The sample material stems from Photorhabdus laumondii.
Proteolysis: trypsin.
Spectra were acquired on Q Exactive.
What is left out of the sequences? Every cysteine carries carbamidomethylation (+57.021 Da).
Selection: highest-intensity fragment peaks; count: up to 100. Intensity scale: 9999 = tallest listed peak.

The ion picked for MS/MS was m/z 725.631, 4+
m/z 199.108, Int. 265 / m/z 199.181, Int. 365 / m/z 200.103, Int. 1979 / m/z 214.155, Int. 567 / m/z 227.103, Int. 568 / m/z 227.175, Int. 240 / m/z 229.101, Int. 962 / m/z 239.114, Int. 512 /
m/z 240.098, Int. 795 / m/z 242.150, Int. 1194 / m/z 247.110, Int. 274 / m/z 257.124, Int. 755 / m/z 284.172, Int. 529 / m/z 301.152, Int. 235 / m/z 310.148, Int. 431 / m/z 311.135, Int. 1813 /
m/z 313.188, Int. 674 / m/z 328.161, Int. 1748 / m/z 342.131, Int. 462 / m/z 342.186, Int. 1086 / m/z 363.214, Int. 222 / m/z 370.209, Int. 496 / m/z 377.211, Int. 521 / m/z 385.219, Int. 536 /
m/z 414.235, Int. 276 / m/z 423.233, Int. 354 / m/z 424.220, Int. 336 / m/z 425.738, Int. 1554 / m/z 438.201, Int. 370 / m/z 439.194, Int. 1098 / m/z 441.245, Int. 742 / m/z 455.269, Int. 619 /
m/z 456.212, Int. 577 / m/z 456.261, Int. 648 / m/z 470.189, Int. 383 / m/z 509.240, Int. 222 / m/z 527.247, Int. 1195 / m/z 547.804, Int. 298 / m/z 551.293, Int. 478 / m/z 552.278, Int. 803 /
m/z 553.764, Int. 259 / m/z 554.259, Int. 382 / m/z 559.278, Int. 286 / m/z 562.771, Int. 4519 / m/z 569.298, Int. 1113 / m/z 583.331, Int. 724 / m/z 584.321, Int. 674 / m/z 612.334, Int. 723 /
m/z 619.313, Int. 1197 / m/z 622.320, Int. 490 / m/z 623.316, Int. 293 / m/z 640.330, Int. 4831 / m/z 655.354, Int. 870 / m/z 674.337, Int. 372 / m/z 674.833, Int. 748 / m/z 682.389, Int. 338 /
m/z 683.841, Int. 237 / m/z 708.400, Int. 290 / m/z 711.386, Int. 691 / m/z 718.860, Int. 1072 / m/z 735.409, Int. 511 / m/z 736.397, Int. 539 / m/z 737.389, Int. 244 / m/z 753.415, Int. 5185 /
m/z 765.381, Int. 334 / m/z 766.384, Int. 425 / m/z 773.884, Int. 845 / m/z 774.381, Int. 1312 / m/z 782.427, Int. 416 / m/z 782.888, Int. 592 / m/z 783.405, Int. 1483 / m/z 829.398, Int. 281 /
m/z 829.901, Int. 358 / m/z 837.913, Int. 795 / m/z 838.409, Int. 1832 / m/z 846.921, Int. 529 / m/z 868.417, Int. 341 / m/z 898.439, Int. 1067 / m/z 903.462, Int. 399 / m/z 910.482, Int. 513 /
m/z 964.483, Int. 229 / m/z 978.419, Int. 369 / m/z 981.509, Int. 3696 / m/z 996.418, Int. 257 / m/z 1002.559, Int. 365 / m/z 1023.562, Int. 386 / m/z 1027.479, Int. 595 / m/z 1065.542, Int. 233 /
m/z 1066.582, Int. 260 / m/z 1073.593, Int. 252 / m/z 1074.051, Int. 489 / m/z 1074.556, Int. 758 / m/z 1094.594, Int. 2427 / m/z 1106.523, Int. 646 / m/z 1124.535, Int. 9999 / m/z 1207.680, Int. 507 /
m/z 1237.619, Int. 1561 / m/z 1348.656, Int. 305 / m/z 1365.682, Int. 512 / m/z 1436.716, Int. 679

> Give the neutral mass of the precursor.
M = (m/z − 1.00728) × 4 = 2898.495 Da.

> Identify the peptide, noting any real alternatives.
LPETQAIPMLLQQAQLPEDQAQATHK (99%)

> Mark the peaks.
199.108 [int(PE-CO)], 199.181 [int(LL-CO)], 200.103 [int(QA)], 214.155 [int(LQ-CO)], 227.103 [int(PE)], 227.175 [int(LL)], 229.101 [int(PM)], 239.114 [int(TH)], 242.150 [int(LQ)], 257.124 [int(QQ)], 284.172 [y2], 301.152 [int(TQA)], 310.148 [int(ATH)], 313.188 [int(QAI)], 328.161 [int(QQA)], 342.131 [int(PED)], 342.186 [int(IPM)], 370.209 [int(LQQ)], 385.219 [y3], 414.235 [int(TQAI)], 441.245 [int(LQQA)], 455.269 [int(IPML)], 456.212 [int(PETQ)], 456.261 [y4], 470.189 [int(PEDQ)], 527.247 [int(PETQA)], 553.764 [y10-H2O++], 554.259 [y10-NH3++], 562.771 [y10++], 569.298 [b5], 583.331 [int(PMLLQ)], 584.321 [y5], 612.334 [a6], 619.313 [y11++], 622.320 [b6-H2O], 623.316 [b6-H2O isotope], 640.330 [b6], 655.354 [y6], 674.337 [y12-H2O++], 674.833 [y12-NH3++], 711.386 [int(PMLLQQ)], 718.860 [y13++], 735.409 [b7-H2O], 753.415 [b7], 766.384 [y7-NH3], 773.884 [y14-H2O++], 774.381 [y14-NH3++], 782.888 [y14++], 783.405 [y7], 837.913 [y15-H2O++], 838.409 [y15-NH3++], 846.921 [y15++], 898.439 [y8], 903.462 [y16++], 964.483 [b9-NH3], 981.509 [b9], 1027.479 [y9], 1065.542 [y19-NH3++], 1074.051 [y19++], 1074.556 [y19++ isotope], 1094.594 [b10], 1106.523 [y10-H2O], 1124.535 [y10], 1207.680 [b11], 1237.619 [y11], 1348.656 [y12-NH3], 1365.682 [y12], 1436.716 [y13]

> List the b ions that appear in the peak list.
b5, b6, b7, b9, b10 and b11.

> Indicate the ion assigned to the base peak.
m/z 1124.535 is assigned as y10, that is, the last 10 residues (PEDQAQATHK), charge 1+.

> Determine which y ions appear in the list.
y2, y3, y4, y5, y6, y7, y8, y9, y10, y11, y12, y13, y14, y15, y16 and y19.

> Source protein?
Bifunctional protein PutA (putA, A0A6L9JJ78), residues 101 to 126.